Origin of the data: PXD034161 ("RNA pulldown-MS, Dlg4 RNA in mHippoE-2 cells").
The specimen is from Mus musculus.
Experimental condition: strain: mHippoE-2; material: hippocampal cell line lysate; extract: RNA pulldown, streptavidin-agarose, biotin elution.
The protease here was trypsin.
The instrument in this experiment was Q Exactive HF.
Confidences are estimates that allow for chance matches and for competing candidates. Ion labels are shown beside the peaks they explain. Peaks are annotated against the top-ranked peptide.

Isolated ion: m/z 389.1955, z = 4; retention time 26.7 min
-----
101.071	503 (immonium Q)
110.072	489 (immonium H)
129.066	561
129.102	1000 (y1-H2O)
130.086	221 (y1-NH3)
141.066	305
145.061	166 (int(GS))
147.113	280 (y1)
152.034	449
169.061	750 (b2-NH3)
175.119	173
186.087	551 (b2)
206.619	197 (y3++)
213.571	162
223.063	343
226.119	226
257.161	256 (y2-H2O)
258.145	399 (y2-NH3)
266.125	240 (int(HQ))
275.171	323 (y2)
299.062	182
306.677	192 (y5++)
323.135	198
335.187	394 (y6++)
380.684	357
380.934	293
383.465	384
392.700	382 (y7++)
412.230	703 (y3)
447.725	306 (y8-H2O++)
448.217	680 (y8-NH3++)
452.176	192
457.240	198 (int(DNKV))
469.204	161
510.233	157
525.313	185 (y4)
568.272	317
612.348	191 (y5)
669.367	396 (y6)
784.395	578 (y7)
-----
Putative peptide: GQDNKVQN(deam)GSLHQK [99%]
Formula: C63H104N22O24
Mass error: -4.2 ppm
Explained intensity: 68%
Bond coverage: 8 of 13
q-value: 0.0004